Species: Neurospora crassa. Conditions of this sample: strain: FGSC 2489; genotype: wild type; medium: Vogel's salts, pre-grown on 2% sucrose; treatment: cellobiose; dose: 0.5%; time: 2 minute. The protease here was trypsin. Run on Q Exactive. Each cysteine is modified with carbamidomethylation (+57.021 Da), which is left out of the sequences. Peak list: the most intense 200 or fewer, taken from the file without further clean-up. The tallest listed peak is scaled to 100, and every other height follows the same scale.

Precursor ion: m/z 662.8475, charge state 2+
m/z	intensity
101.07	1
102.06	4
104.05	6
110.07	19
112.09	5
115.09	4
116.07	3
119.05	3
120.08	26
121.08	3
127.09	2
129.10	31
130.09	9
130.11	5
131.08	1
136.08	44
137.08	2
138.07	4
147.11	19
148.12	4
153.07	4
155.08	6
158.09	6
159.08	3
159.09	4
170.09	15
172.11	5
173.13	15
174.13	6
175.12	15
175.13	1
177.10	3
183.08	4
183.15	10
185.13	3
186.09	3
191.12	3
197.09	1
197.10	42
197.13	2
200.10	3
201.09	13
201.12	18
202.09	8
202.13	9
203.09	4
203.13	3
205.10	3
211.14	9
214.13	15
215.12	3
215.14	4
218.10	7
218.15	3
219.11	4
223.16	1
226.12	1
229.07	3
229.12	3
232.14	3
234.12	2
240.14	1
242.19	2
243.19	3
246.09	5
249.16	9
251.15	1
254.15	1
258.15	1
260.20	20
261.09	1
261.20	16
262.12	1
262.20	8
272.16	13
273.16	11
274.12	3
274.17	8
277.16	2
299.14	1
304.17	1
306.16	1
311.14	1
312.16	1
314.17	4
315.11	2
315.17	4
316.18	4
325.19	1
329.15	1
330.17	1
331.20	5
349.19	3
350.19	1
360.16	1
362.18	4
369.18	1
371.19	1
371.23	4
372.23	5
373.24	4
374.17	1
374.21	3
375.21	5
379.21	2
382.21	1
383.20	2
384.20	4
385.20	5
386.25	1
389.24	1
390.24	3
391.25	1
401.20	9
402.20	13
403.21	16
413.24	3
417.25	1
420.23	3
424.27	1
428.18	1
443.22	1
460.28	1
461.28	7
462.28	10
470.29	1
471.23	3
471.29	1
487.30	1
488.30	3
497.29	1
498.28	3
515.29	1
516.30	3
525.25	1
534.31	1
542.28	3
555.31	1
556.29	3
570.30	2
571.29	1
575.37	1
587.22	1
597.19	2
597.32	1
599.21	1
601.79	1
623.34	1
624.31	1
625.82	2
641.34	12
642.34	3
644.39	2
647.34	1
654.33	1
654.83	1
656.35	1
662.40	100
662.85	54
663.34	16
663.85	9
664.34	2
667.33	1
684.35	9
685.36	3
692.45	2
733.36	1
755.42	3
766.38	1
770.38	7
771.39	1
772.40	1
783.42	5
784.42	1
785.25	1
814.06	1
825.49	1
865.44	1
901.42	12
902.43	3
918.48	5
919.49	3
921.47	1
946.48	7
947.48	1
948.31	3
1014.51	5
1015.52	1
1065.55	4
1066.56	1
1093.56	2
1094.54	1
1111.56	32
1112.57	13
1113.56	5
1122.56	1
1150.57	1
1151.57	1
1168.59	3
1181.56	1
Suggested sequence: GRPLMEVYFGR
Match confidence: secure
Calculated mass: 1323.6758 Da; Share of listed intensity explained: 38%; Backbone bonds with an ion: 9 of 10; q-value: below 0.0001; Protein match: MIF4G domain-containing protein (NCU07868, U9WGE0); Residues: 1336-1346; Species: Neurospora crassa; Neutral mass: 1323.680 Da; Order taken from the database: G1-R2
Peak labels: y1 = 175.12, y2 = 232.14, y3 = 379.21, y4 = 542.28, y5 = 641.34, y6 = 770.38, y7 = 901.42, y8 = 1014.51, y9 = 1111.56, y9 2+ = 556.29, b2 = 214.13, b4 = 424.27, b5 = 555.31, b6 = 684.35, b7 = 783.42, b8 = 946.48, b9 = 1093.56, b10 = 1150.57, y1-NH3 = 158.09, y2-NH3 = 215.12, y3-NH3 = 362.18, y4-NH3 = 525.25, y5-NH3 = 624.31, y9-NH3 = 1094.54, y10-NH3 2+ = 625.82, b2-NH3 = 197.10, b6-NH3 = 667.33, b7-NH3 = 766.38, a6 = 656.35, a7 = 755.42, a8 = 918.48, precursor-NH3 2+ = 654.33, precursor 2+ = 662.85, internal MEV = 360.16, internal PLME = 471.23, internal RPLM = 498.28, internal PLMEV = 570.30, internal PLMEVY = 733.36, Imm-E = 102.06, Imm-M = 104.05, Imm-R-NH3 = 112.09, Imm-F = 120.08, Imm-Y = 136.08, Imm-F isotope = 121.08, Imm-Y isotope = 137.08, y5 isotope = 642.34, precursor-NH3 2+ isotope = 654.83, precursor 2+ isotope = 663.34, precursor 2+ 2nd isotope = 663.85, precursor 2+ 3rd isotope = 664.34, b7 isotope = 784.42, y7 isotope = 902.43, a8 isotope = 919.49, b8 isotope = 947.48, y8 isotope = 1015.52, y9 isotope = 1112.57, y9 2nd isotope = 1113.56, b10 isotope = 1151.57